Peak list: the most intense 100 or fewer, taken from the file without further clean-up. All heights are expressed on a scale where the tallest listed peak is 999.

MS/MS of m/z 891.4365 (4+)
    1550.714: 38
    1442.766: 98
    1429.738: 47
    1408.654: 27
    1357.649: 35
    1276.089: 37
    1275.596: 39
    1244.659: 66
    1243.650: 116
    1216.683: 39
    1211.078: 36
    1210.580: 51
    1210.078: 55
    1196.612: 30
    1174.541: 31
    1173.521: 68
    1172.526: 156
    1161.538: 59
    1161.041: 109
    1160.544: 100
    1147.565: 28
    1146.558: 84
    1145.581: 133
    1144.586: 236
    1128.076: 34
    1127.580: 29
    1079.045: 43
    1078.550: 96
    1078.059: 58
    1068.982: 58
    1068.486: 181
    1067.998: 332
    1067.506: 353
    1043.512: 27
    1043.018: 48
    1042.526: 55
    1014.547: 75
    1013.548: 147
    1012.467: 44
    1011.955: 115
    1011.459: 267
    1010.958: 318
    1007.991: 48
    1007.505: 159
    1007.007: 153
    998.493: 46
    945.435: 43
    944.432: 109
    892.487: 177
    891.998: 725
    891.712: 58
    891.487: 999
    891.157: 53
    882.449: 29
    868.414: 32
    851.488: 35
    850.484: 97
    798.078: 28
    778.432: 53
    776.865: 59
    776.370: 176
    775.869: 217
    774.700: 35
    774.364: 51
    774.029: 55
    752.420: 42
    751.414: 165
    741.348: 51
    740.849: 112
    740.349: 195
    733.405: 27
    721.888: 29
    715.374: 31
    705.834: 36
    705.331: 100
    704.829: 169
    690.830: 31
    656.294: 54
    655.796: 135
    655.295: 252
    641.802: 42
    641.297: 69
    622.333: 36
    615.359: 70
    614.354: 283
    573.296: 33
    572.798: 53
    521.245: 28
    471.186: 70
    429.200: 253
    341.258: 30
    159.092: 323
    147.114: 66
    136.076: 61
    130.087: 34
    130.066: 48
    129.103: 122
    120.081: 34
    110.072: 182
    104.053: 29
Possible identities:
- GVEMADRANPMHVAAPSNGDLWVMYVHPGDVVK	99%
Modified residues: none
Formula: C156H240N44O46S3
Calculated monoisotopic mass: 3561.6955 Da
Share of listed intensity explained: 63%
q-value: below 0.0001
Precursor neutral mass: 3561.717 Da
Peak labels: 104.053 [imm M] | 110.072 [imm H] | 129.103 [a2] | 130.087 [y1-NH3] | 136.076 [imm Y] | 147.114 [y1] | 159.092 [imm W] | 471.186 [internal PSNGD] | 521.245 [b10 2+] | 572.798 [y10 2+] | 573.296 [y10 2+ 13C] | 614.354 [y6] | 615.359 [y6 13C] | 622.333 [y11 2+] | 655.295 [b12 2+] | 655.796 [b12 2+ 13C] | 656.294 [b12 2+ 13C2] | 704.829 [b13 2+] | 705.331 [b13 2+ 13C] | 705.834 [b13 2+ 13C2] | 715.374 [y12 2+] | 733.405 [y7-H2O] | 740.349 [b14 2+] | 740.849 [b14 2+ 13C] | 741.348 [b14 2+ 13C2] | 751.414 [y7] | 752.420 [y7 13C] | 774.029 [b22 3+] | 774.364 [b22 3+ 13C] | 774.700 [b22 3+ 13C2] | 775.869 [b15 2+] | 776.370 [b15 2+ 13C] | 776.865 [b15 2+ 13C2] | 850.484 [y8] | 851.488 [y8 13C] | 944.432 [b9] | 945.435 [b9 13C] | 998.493 [y18-NH3 2+] | 1007.007 [y18 2+] | 1007.505 [y18 2+ 13C] | 1010.958 [b20 2+] | 1011.459 [b20 2+ 13C] | 1011.955 [b20 2+ 13C2] | 1013.548 [y9] | 1014.547 [y9 13C] | 1042.526 [y19 2+] | 1067.506 [b21 2+] | 1127.580 [y21 2+] | 1128.076 [y21 2+ 13C] | 1144.586 [y10] | 1145.581 [y10 13C] | 1160.544 [b22 2+] | 1161.041 [b22 2+ 13C] | 1161.538 [b22 2+ 13C2] | 1172.526 [b11] | 1173.521 [b11 13C] | 1210.078 [b23 2+] | 1210.580 [b23 2+ 13C] | 1211.078 [b23 2+ 13C2] | 1243.650 [y11] | 1244.659 [y11 13C] | 1275.596 [b24 2+] | 1276.089 [b24 2+ 13C] | 1408.654 [b13] | 1429.738 [y12] | 1550.714 [b15]

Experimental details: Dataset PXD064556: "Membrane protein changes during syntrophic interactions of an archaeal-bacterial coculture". The study's record names Nitratidesulfovibrio vulgaris str. Hildenborough and Methanococcus maripaludis S2. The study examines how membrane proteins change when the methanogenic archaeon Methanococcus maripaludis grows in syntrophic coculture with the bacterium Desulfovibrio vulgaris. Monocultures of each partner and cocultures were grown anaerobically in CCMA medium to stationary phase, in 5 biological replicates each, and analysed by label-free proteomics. Conditions of this sample: material: whole cells; medium: CCMA medium, anaerobic, 37 °C; time: stationary phase. The protein sample was treated with trypsin for digestion. Data were collected with HCD fragmentation on Orbitrap Exploris 480.